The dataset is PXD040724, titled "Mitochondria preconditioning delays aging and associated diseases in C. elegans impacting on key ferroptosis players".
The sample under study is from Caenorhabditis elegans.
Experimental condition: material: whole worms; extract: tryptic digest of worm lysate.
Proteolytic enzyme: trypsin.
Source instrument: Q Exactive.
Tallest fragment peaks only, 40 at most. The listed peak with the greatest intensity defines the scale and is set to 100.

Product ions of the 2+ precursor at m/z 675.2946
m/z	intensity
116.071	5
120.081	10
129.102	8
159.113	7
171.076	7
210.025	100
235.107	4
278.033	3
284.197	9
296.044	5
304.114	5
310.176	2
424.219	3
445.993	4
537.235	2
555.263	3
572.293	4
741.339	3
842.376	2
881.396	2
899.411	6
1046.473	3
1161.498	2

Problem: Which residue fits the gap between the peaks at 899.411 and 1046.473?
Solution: The step is 147.062; phenylalanine (F) has residue mass 147.068 and matches it.

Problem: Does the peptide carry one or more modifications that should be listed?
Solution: Modifications to report: none.

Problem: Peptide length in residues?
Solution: A total of 11 residues.

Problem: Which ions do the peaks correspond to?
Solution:
  120.081 imm(F)
  129.102 y1-H2O
  171.076 b2-H2O
  304.114 b3
  310.176 y2
  424.219 y3
  555.263 y4
  741.339 y5
  842.376 y6
  881.396 y7-H2O
  899.411 y7
  1046.473 y8
  1161.498 y9

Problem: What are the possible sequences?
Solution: STDFGTWMNYK (99%)

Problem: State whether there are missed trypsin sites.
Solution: There are none.

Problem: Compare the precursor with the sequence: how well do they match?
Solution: m/z calculated: 675.2952. Resulting error: -0.8 ppm.

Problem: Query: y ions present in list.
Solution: y2, y3, y4, y5, y6, y7, y8 and y9.

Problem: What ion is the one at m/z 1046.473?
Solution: The annotation at m/z 1046.473 is y8, which stands for the last 8 residues (FGTWMNYK), charge 1+.